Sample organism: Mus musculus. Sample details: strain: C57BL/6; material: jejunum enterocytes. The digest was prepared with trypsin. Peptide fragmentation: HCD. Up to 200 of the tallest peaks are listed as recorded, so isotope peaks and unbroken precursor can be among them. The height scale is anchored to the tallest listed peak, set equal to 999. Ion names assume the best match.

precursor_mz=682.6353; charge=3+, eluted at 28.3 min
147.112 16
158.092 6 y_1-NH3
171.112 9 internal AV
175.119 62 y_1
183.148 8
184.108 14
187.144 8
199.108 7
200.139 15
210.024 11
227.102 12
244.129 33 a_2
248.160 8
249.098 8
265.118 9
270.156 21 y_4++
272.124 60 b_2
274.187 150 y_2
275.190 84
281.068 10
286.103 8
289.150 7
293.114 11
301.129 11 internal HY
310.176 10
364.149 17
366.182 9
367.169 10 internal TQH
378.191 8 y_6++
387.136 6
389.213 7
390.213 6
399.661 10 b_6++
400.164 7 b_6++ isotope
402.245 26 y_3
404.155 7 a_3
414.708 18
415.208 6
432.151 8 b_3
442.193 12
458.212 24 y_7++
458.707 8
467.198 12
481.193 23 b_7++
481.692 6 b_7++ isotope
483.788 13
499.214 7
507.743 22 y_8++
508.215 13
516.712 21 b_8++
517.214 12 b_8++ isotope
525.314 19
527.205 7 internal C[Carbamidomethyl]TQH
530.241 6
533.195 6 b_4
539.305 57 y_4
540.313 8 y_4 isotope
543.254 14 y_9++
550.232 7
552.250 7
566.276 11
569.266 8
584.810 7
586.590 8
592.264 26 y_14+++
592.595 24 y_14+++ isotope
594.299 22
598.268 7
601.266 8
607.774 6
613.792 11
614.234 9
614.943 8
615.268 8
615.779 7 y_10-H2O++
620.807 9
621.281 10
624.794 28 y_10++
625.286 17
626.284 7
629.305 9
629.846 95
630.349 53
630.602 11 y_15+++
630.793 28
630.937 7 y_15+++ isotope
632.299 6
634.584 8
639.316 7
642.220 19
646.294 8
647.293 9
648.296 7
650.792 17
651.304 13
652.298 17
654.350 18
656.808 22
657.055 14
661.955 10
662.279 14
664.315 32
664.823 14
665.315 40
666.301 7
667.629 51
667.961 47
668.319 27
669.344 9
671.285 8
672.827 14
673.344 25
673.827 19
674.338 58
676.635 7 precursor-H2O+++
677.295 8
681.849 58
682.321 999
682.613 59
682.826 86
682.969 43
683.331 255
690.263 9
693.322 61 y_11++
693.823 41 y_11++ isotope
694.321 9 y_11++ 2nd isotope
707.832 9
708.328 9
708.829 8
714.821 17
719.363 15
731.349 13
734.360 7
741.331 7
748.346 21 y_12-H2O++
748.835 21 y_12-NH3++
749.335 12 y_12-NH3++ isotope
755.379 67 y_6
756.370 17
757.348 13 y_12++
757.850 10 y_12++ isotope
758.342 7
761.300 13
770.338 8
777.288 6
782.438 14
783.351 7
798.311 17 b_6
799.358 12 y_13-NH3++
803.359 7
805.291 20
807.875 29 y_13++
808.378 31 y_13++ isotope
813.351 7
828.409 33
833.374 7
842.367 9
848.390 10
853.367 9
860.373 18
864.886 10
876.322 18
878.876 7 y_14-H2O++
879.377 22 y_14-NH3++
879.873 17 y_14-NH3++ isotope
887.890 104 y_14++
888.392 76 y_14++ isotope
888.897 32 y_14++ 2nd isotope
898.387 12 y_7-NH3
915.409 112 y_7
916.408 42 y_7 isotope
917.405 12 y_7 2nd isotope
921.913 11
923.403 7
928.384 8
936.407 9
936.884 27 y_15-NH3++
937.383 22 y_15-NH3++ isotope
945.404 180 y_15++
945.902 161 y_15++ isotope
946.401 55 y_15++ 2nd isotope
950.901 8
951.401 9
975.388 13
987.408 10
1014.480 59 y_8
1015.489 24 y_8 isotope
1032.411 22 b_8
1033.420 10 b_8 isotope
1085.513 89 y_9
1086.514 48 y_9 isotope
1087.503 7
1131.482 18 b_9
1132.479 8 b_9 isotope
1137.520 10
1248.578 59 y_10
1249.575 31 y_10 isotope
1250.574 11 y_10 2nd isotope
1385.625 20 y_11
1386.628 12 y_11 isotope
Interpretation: [Carbamidomethyl]-VDC[Carbamidomethyl]TQHYAVC[Carbamidomethyl]SEHQVR
Confidence: 0.55
Runners-up: VD[Carbamidomethyl]C[Carbamidomethyl]TQHYAVC[Carbamidomethyl]SEHQVR (confidence 0.10)
The fragments leave the site open.